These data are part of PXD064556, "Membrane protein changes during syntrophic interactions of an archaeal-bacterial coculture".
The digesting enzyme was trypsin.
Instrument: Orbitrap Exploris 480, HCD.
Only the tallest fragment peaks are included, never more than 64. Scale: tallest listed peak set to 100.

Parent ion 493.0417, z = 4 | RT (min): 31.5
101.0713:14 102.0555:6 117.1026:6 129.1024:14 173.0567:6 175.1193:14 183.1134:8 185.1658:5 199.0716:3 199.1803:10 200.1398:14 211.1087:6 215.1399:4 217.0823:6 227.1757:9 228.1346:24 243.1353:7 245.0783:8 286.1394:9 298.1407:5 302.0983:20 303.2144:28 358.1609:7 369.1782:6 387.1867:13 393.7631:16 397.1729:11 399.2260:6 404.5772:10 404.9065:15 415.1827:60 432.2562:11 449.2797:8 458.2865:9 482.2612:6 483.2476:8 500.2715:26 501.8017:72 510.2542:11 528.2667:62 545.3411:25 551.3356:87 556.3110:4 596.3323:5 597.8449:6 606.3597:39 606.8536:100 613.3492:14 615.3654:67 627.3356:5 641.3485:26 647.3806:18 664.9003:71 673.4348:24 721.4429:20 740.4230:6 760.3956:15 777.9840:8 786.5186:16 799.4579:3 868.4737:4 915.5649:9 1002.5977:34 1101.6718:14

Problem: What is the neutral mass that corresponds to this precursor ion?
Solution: The neutral mass is 1968.138 Da, from (m/z − 1.00728) × 4.

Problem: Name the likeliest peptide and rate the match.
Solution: IGDEIIVQVSELKLEKR (prob. 99%)

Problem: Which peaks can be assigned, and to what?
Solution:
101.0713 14 imm. Q
102.0555 6 imm. E
117.1026 6 n/a
129.1024 14 n/a
173.0567 6 int(GD)
175.1193 14 y1
183.1134 8 n/a
185.1658 5 n/a
199.0716 3 int(SE-H2O)
199.1803 10 int(II-CO)
200.1398 14 int(VQ-CO)
211.1087 6 n/a
215.1399 4 int(EI-CO)
217.0823 6 int(SE)
227.1757 9 int(II)
228.1346 24 int(VQ)
243.1353 7 int(EI)
245.0783 8 int(DE)
286.1394 9 b3
298.1407 5 n/a
302.0983 20 int(GDE)
303.2144 28 y2
358.1609 7 int(DEI)
369.1782 6 n/a
387.1867 13 a4
393.7631 16 y6(2+)
397.1729 11 b4-H2O
399.2260 6 n/a
404.5772 10 n/a
404.9065 15 n/a
415.1827 60 b4
432.2562 11 y3
449.2797 8 y7-H2O(2+)
458.2865 9 y7(2+)
482.2612 6 n/a
483.2476 8 n/a
500.2715 26 a5
501.8017 72 y8(2+)
510.2542 11 b5-H2O
528.2667 62 b5
545.3411 25 y4
551.3356 87 y9(2+)
556.3110 4 n/a
596.3323 5 n/a
597.8449 6 n/a
606.3597 39 y10-H2O(2+)
606.8536 100 y10-NH3(2+)
613.3492 14 n/a
615.3654 67 y10(2+)
627.3356 5 n/a
641.3485 26 b6
647.3806 18 n/a
664.9003 71 y11(2+)
673.4348 24 y5
721.4429 20 y12(2+)
740.4230 6 b7
760.3956 15 n/a
777.9840 8 y13(2+)
786.5186 16 y6
799.4579 3 n/a
868.4737 4 b8
915.5649 9 y7
1002.5977 34 y8
1101.6718 14 y9

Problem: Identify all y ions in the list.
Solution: y1, y2, y3, y4, y5, y6, y7, y8, y9, y10, y11, y12 and y13.

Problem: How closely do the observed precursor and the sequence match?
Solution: That is an error of +6.2 ppm, since the calculated m/z is 493.0387.